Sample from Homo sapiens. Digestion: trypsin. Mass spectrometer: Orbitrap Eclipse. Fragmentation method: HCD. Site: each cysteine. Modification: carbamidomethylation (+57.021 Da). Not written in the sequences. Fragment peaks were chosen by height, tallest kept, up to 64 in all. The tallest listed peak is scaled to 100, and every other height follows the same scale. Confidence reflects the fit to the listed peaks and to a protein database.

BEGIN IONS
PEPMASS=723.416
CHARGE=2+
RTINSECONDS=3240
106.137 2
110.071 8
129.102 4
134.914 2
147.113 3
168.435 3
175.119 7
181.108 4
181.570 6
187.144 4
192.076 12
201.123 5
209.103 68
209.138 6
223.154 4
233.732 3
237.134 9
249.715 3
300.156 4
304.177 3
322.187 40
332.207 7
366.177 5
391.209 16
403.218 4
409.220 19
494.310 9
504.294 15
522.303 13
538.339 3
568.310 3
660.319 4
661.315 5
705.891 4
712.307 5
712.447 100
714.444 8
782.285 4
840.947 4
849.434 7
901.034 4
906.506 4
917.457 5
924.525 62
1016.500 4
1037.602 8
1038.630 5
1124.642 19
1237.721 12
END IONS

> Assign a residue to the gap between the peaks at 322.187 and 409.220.
Gap: 87.033 | Match: serine (S) | Residue mass: 87.032

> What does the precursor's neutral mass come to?
1444.817 Da, obtained as 2 × (m/z − 1.00728).

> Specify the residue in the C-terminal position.
R, that is, arginine.

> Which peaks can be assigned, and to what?
| m/z | ion |
|---|---|
| 175.12 | y1 |
| 712.45 | y6 |
| 924.53 | y8 |
| 1037.60 | y9 |
| 1124.64 | y10 |
| 1237.72 | y11 |
| 209.10 | b2 |
| 322.19 | b3 |
| 409.22 | b4 |
| 522.30 | b5 |
| 304.18 | b3-H2O |
| 391.21 | b4-H2O |
| 504.29 | b5-H2O |
| 181.11 | a2 |
| 494.31 | a5 |
| 201.12 | internal-LS |
| 110.07 | H immonium |

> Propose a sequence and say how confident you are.
AHLSLPDPQALKR [firm, 99%]

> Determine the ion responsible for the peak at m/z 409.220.
m/z 409.220: b4, the first 4 residues (AHLS), charge 1+.

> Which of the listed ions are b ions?
b2, b3, b4 and b5.